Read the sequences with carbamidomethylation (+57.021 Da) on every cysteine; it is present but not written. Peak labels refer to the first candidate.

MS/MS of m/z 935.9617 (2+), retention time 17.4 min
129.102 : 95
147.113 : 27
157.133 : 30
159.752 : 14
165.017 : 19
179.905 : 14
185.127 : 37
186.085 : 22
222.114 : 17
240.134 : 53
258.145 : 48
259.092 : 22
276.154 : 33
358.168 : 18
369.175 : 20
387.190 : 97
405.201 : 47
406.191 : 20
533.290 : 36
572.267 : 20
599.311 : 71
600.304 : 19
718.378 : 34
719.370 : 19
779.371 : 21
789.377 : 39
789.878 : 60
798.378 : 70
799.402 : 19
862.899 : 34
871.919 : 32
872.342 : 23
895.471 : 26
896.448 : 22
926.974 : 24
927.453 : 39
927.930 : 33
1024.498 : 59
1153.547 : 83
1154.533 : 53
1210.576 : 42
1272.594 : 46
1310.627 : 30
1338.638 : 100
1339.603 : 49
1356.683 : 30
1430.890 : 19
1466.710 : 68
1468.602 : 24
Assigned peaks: 147.11 is y1; 276.15 is y2; 405.20 is y3; 533.29 is y4; 718.38 is y6; 1272.59 is y11; 779.37 is y13^2; 185.13 is b2; 599.31 is b5; 895.47 is b8; 1024.50 is b9; 1153.55 is b10; 1210.58 is b11; 1338.64 is b12; 1466.71 is b13; 798.38 is b14^2; 862.90 is b15^2; 129.10 is y1-H2O; 258.15 is y2-H2O; 387.19 is y3-H2O; 789.38 is b14-H2O^2; 789.88 is b14-NH3^2; 157.13 is a2; 1310.63 is a12; 926.97 is precursor-H2O^2; 927.45 is precursor-NH3^2; 186.09 is int GQ; 259.09 is int EE
Rank 1: ALEERPAQEEGQKEEK (firm, 99%)
Chemical formula: C77H127N23O31; Precursor mass error: +1.1 ppm; Share of listed intensity explained: 71%; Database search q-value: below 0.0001; From protein: Small ribosomal subunit protein bS1 (rpsA, Q8CWR9); Protein's organism: Streptococcus pneumoniae; Residues the ladder does not order: A1-L2, E4-R5, P6-Q8

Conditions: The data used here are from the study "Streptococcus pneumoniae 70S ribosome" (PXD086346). Species of origin: Streptococcus pneumoniae TIGR4. Sample conditions: strain: TIGR4; material: purified 70S ribosome; extract: in-gel trypsin digest, three gel slices. enzyme=trypsin. Note that the instrument was Q Exactive HF.